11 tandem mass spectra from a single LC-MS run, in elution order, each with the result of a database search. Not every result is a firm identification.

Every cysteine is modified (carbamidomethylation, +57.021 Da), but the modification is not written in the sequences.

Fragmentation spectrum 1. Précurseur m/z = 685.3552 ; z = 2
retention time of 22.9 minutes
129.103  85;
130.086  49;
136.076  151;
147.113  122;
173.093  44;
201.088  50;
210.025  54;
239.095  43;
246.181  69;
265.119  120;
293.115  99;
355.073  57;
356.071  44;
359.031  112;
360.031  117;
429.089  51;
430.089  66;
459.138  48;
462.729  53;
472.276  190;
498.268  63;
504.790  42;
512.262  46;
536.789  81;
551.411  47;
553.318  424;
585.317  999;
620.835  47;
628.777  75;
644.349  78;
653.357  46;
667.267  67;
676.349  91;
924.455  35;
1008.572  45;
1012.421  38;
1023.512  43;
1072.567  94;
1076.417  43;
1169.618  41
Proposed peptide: EAPPM(ox)EKPEVVK (toss-up, 40%)
Neutral mass: 1368.696 Da
Peak annotations: {"y1-H2O": 129.103, "y1-NH3": 130.086, "y1": 147.113, "a2": 173.093, "b2": 201.088, "y2": 246.181, "y9-CH4SO++": 504.790, "y9++": 536.789, "y10-CH4SO++": 553.318, "y10++": 585.317, "y11++": 620.835, "parent-CH4SO++": 653.357, "parent-H2O++": 676.349, "y9-CH4SO": 1008.572, "y9": 1072.567, "y10": 1169.618}

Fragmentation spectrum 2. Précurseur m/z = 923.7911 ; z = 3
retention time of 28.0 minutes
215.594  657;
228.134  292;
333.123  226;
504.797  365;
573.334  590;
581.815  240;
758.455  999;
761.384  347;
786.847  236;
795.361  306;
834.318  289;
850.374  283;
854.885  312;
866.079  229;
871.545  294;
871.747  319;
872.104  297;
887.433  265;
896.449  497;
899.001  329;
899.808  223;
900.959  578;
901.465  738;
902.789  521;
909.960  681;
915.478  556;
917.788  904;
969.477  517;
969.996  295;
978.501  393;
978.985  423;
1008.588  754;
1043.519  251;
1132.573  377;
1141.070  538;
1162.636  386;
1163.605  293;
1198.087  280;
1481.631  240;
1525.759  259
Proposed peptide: GVAM(ox)NPVEHPFGGGNH(ox)QHIGKPSTIR (long shot, 25%) or GVAM(ox)NPVEHP(ox)FGGGNHQHIGKPSTIR (long shot, 10%)
Positional isomers that this scan does not fully resolve.
Neutral mass: 2768.351 Da
Peak annotations (top candidate): {"b3": 228.134, "AM(ox)N internal": 333.123, "y9++": 504.797, "y5": 573.334, "y7": 758.455, "y8": 871.545, "b9-CH4SO": 887.433, "y17-H2O++": 900.959, "y17-NH3++": 901.465, "y17++": 909.960, "parent-H2O+++": 917.788, "y18-H2O++": 969.477, "y18-NH3++": 969.996, "y18++": 978.501, "y9": 1008.588, "y21-NH3++": 1132.573, "y21++": 1141.070, "y22++": 1198.087}

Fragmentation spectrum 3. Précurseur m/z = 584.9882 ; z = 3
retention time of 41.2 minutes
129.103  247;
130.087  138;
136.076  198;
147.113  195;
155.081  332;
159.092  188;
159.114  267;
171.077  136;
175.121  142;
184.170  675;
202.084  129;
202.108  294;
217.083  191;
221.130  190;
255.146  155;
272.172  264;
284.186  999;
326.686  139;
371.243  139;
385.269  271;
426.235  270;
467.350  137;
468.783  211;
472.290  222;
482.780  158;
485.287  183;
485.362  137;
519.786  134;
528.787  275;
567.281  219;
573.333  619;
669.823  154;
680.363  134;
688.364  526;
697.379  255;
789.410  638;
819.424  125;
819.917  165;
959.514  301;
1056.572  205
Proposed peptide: (+26)-KGEKDIPGLTDTTVPR (likely, 80%)
Neutral mass: 1751.943 Da
Peak annotations: {"PG internal": 155.081, "y1": 175.121, "TD internal": 217.083, "y2-NH3": 255.146, "y2": 272.172, "y3": 371.243, "b8++": 426.235, "y4": 472.290, "b9++": 482.780, "y10-H2O++": 519.786, "y10++": 528.787, "b5-NH3": 567.281, "y5": 573.333, "b6-NH3": 680.363, "y6": 688.364, "b6": 697.379, "y7": 789.410, "y9": 959.514, "y10": 1056.572}

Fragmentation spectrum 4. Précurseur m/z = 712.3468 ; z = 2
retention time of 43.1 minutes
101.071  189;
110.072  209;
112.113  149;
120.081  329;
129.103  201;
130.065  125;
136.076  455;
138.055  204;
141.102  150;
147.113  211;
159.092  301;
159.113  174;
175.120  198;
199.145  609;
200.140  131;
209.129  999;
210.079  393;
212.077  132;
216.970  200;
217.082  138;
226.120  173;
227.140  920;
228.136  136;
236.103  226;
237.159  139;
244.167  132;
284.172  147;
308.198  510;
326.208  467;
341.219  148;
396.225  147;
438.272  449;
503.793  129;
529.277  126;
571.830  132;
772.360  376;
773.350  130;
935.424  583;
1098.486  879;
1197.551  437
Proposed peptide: (+26)-ISVYYNEASSHK (likely, 80%)
Neutral mass: 1422.679 Da
Peak annotations: {"Imm-H": 110.072, "a1": 112.113, "y1-H2O": 129.103, "Imm-Y": 136.076, "y1": 147.113, "a2": 199.145, "b2-H2O": 209.129, "b2": 227.140, "y2": 284.172, "b3-H2O": 308.198, "b3": 326.208, "y5": 529.277, "y7": 772.360, "y8": 935.424, "y9": 1098.486, "y10": 1197.551}

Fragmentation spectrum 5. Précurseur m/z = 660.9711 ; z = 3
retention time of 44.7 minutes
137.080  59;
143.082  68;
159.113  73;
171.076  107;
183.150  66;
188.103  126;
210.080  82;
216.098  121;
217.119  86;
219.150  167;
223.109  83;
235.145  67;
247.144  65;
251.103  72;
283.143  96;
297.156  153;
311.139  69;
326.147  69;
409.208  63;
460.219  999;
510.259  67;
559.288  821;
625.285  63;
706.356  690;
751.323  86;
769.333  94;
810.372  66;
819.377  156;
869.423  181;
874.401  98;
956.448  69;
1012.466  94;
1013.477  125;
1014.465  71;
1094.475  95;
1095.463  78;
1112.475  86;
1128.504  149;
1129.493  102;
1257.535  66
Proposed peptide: no confident match
Neutral mass: 1979.891 Da

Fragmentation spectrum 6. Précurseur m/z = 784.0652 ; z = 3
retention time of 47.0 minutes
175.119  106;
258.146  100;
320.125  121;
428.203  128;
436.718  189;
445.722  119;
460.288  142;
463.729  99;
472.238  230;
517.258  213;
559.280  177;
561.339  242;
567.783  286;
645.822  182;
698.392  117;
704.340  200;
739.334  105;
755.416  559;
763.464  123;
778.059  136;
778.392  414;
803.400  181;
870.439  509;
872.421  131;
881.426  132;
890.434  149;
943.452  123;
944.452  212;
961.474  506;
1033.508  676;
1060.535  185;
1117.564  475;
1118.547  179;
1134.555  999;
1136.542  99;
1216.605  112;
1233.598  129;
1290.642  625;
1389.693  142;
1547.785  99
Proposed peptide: not identified
Neutral mass: 2349.174 Da

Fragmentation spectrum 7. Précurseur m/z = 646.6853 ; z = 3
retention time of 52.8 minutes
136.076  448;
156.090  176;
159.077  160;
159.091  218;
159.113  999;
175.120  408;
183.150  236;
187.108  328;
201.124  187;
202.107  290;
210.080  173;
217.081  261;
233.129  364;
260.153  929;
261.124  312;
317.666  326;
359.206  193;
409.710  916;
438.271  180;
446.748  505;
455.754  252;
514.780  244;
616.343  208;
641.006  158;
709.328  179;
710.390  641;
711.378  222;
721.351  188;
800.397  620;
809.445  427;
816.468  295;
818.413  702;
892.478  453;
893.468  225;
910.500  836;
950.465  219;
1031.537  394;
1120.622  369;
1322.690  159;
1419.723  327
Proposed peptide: (+26)-IGRIEDVTPIPSDSTRR (likely, 75%)
Neutral mass: 1937.034 Da
Peak annotations: {"y1": 175.120, "VT internal": 201.124, "y4++": 260.153, "y5++": 317.666, "y7++": 409.710, "b8-H2O++": 446.748, "b8++": 455.754, "y9++": 514.780, "parent-NH3+++": 641.006, "b6": 710.390, "y6": 721.351, "y7-H2O": 800.397, "b7": 809.445, "y7": 818.413, "b8-H2O": 892.478, "b8-NH3": 893.468, "b8": 910.500, "b10": 1120.622}

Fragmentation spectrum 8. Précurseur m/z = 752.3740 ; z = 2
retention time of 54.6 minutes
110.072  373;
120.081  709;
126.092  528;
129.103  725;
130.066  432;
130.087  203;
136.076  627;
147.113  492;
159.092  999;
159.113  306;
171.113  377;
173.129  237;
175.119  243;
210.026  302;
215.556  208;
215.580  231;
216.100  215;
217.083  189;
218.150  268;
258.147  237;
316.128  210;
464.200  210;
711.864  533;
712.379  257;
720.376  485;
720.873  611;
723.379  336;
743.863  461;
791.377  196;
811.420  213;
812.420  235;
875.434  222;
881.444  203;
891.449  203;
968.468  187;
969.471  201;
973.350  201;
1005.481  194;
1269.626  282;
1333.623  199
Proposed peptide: (ac)-KSEIEYYAM(ox)LAK (very likely, 85%)
Calculated mass: 1502.7327 Da
Backbone bonds with an ion: 6 of 11
Taxon: Mus musculus
Neutral mass: 1502.733 Da
Order taken from the database: E3-E5, Y7-L10
Peak annotations: {"y1-H2O": 129.103, "y1-NH3": 130.087, "Imm-Y": 136.076, "y1": 147.113, "b1": 171.113, "y2": 218.150, "b2": 258.147, "y6": 712.379, "parent-CH4SO++": 720.376, "parent-CH4SO++ M+1": 720.873, "parent-NH3++": 743.863, "y7": 875.434, "y11": 1333.623}

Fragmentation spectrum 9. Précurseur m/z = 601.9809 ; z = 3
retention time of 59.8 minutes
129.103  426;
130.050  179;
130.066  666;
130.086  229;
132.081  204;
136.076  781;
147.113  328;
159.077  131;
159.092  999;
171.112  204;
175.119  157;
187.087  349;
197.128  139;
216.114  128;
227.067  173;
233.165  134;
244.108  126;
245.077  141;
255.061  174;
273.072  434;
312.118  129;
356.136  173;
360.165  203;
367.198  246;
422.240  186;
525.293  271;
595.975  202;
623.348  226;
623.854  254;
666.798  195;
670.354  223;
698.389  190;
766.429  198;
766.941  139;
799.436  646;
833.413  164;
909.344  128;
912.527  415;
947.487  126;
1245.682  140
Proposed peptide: (ac)-DDASKPVHLTAFLGYK (likely, 75%)
Neutral mass: 1802.921 Da
Peak annotations: {"y1-H2O": 129.103, "a1": 130.050, "y1-NH3": 130.086, "Imm-Y": 136.076, "y1": 147.113, "AS internal": 159.077, "LG internal": 171.112, "PV internal": 197.128, "a2": 245.077, "b2-H2O": 255.061, "b2": 273.072, "y3": 367.198, "y9++": 525.293, "parent-H2O+++": 595.975, "y11++": 623.348, "y11++ M+1": 623.854, "y6": 698.389, "y14++": 766.429, "y7": 799.436, "y8": 912.527}

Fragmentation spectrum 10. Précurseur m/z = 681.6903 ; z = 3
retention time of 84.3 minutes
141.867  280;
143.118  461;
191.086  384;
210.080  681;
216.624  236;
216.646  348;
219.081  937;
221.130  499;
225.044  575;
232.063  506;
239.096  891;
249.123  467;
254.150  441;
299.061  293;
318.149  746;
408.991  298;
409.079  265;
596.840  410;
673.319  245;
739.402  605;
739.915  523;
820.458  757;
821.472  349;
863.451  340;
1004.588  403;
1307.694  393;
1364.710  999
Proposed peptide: M(ox)AVTFIGN(deam)STAIQELFKR (very likely, 90%)
Calculated mass: 2042.0507 Da
Backbone bonds with an ion: 8 of 17
Taxon: Mus musculus
Neutral mass: 2042.049 Da
Order taken from the database: M1-A2, T4-F5, S9-T10, A11-I12, Q13-R18
Peak annotations: {"a2": 191.086, "b2": 219.081, "TF-CO internal": 221.130, "TF internal": 249.123, "b3-CH4SO": 254.150, "b3": 318.149, "y10++": 596.840, "y13++": 739.402, "y6": 820.458, "y15++": 863.451, "y8": 1004.588, "y11": 1307.694, "y12": 1364.710}

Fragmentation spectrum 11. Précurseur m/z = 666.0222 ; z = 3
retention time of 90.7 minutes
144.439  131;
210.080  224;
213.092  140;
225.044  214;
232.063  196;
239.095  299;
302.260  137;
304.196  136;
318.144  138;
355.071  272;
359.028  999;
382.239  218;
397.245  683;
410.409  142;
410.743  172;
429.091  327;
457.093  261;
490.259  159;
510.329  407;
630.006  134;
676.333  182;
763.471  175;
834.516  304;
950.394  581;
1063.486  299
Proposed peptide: (+26)-ISLGLPVGAVINCADNTGAK (toss-up, 40%)
Neutral mass: 1995.045 Da
Peak annotations: {"b4": 397.245, "y5": 490.259, "b5": 510.329, "y7": 676.333, "b8": 763.471, "b9": 834.516, "y9": 950.394, "y10": 1063.486}

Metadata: Species of origin: Mus musculus. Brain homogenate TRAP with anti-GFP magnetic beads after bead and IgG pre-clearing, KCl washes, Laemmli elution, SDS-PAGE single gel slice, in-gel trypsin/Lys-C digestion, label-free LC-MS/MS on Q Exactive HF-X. For digestion, trypsin was used. The spectra were recorded with HCD fragmentation.